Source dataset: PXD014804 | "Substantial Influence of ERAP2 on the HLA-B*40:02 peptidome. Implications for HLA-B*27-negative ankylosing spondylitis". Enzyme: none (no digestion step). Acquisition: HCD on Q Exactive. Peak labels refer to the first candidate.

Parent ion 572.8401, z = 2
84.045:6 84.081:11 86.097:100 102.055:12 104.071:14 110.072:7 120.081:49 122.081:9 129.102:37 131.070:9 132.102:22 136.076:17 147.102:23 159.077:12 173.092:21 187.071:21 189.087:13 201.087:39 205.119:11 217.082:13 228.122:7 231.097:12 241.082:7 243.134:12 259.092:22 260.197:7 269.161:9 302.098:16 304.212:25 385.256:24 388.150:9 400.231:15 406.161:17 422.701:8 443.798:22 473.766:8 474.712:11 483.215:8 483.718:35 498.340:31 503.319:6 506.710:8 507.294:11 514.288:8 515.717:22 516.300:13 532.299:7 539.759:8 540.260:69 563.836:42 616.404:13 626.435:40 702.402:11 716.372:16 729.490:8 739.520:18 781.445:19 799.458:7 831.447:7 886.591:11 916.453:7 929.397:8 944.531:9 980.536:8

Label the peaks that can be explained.
- 84.045: imm. E-H2O
- 84.081: imm. K-NH3
- 86.097: imm. L/I
- 102.055: a1
- 120.081: imm. F
- 132.102: y1
- 231.097: a2
- 241.082: b2-H2O
- 259.092: b2
- 385.256: y3
- 388.150: b3-H2O
- 406.161: b3
- 443.798: y7²⁺
- 498.340: y4
- 507.294: b8²⁺
- 563.836: parent-H2O²⁺
- 626.435: y5
- 739.520: y6
- 886.591: y7

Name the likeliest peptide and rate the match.
- EEFLKLPRL	0.99

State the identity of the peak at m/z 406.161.
That's b3 at m/z 406.161, in other words the first 3 residues (EEF), charge 1+.

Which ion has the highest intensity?
Ion: imm. L/I. m/z: 86.097. Corresponds to the immonium ion of leucine or isoleucine.